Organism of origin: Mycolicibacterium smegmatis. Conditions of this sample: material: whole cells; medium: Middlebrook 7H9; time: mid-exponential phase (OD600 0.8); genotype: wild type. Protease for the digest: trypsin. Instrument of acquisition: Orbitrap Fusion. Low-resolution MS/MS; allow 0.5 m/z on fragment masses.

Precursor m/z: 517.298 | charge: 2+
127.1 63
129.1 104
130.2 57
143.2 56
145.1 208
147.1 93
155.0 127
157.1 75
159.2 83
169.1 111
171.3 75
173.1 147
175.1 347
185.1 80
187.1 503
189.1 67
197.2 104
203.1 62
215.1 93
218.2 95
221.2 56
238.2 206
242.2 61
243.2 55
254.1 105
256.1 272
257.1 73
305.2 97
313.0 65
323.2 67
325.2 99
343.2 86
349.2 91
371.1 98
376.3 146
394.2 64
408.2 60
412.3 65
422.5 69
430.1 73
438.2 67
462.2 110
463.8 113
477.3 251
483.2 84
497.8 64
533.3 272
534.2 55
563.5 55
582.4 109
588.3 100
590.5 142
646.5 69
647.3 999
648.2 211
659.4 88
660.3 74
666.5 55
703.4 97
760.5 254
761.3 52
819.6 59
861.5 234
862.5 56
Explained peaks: 147.1 y1; 218.2 y2; 305.2 y3; 376.3 y4; 477.3 y5; 590.5 y6; 647.3 y7; 760.5 y8; 861.5 y9; 173.1 b2; 129.1 y1-H2O; 155.0 b2-H2O; 256.1 b3-H2O; 145.1 a2; 648.2 y7 M+1; 761.3 y8 M+1; 862.5 y9 M+1
Assignment: ATTIGLTASAK, 0.99
Calculated monoisotopic mass: 1032.5815 Da; Intensity explained: 43%; Bond coverage: 9 of 10; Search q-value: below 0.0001; Protein: Peroxynitrite isomerase 1 (MSMEG_6574, A0R6J8); Protein's organism: Mycolicibacterium smegmatis; Precursor neutral mass: 1032.581 Da; Order not shown by the fragments: A1-T2